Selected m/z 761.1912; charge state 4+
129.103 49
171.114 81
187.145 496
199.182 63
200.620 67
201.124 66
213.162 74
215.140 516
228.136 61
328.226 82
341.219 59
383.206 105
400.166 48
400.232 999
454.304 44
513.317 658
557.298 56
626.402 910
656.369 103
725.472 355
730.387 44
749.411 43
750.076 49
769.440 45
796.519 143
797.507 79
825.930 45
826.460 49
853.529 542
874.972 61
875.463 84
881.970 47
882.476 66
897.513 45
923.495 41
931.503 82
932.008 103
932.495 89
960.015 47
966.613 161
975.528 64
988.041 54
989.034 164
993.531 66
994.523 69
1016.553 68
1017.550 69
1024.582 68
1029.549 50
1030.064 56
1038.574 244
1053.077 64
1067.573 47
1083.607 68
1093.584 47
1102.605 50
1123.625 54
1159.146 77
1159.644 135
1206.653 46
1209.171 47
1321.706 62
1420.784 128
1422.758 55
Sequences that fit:
1. TLISTSYNIKEAVKEADLVIGAVLIPGAR | 99%
Modifications: none
Molecular formula: C137H233N35O42
Calculated monoisotopic mass: 3040.7172 Da
Precursor mass error: +6.1 ppm
Cleavages seen: 15 of 28
Protein: Alanine dehydrogenase (SAMN02745219_00489, A0A1M6BS08)
Protein positions: 217-245
Order not shown by the fragments: T1-L2, S4-I9, K10-A12, K14-A16, P26-R29
Peaks accounted for:
129.103 49 ?
171.114 81 int AV
187.145 496 a2
199.182 63 ?
200.620 67 y4++
201.124 66 int IS
213.162 74 int LV
215.140 516 b2
228.136 61 int NI
328.226 82 b3
341.219 59 int VIGA
383.206 105 y4-NH3
400.166 48 ?
400.232 999 y4
454.304 44 ?
513.317 658 y5
557.298 56 ?
626.402 910 y6
656.369 103 ?
725.472 355 y7
730.387 44 ?
749.411 43 b21+++
750.076 49 ?
769.440 45 ?
796.519 143 ?
797.507 79 ?
825.930 45 ?
826.460 49 ?
853.529 542 y9
874.972 61 b16++
875.463 84 ?
881.970 47 ?
882.476 66 ?
897.513 45 ?
923.495 41 b17-H2O++
931.503 82 ?
932.008 103 ?
932.495 89 b17++
960.015 47 ?
966.613 161 y10
975.528 64 b9-H2O
988.041 54 ?
989.034 164 b18++
993.531 66 b9
994.523 69 ?
1016.553 68 ?
1017.550 69 ?
1024.582 68 ?
1029.549 50 ?
1030.064 56 b19-NH3++
1038.574 244 b19++
1053.077 64 ?
1067.573 47 ?
1083.607 68 ?
1093.584 47 ?
1102.605 50 ?
1123.625 54 b21++
1159.146 77 b22++
1159.644 135 b22++ M+1
1206.653 46 ?
1209.171 47 ?
1321.706 62 b12
1420.784 128 b13
1422.758 55 ?

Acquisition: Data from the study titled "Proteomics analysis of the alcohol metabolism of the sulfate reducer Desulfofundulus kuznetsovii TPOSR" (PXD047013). Sample organism: Desulfofundulus sp. TPOSR. Digestion: trypsin. Mass spectrometer: Orbitrap Exploris 480. Fragmentation method: HCD.